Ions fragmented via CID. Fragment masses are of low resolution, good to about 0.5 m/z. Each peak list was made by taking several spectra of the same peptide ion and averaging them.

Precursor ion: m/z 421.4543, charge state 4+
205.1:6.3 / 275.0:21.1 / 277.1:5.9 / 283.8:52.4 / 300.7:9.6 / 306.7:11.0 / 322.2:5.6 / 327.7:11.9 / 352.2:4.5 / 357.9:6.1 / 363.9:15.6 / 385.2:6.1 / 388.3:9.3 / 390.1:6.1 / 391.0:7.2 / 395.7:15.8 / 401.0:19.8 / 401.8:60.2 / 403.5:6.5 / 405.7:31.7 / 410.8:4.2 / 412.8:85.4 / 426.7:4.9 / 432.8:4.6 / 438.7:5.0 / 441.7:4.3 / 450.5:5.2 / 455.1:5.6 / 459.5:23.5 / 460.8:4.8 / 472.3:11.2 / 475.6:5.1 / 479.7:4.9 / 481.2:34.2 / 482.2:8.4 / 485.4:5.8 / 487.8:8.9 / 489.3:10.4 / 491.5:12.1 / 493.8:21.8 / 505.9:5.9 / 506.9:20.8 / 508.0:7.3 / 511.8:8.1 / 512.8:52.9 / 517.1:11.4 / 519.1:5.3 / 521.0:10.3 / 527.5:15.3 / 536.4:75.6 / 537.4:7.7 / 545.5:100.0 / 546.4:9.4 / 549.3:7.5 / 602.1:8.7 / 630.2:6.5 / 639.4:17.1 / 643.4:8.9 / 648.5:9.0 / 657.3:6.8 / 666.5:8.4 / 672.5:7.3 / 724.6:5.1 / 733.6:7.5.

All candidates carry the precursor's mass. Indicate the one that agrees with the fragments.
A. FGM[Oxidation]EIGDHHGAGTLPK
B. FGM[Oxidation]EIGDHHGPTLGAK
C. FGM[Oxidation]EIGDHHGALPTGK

It is B, FGM[Oxidation]EIGDHHGPTLGAK. Series b and y, matched ions: 19 for A, 24 for B and 19 for C.

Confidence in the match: almost certain
Ions assigned:
b2 205.1
y3 275.0
y9³⁺ 306.7
b3 352.2
y4 388.3
y12³⁺ 401.8
y9²⁺ 459.5
y5-NH3 472.3
b4 481.2
b4 iso1 482.2
y5 489.3
y14³⁺ 493.8
b9-H2O²⁺ 511.8
y15³⁺ 512.8
y10²⁺ 517.1
b9²⁺ 521.0
y11²⁺ 545.5
b10²⁺ 549.3
y12²⁺ 602.1
b12-H2O²⁺ 639.4
y7 643.4
b12²⁺ 648.5
y13²⁺ 666.5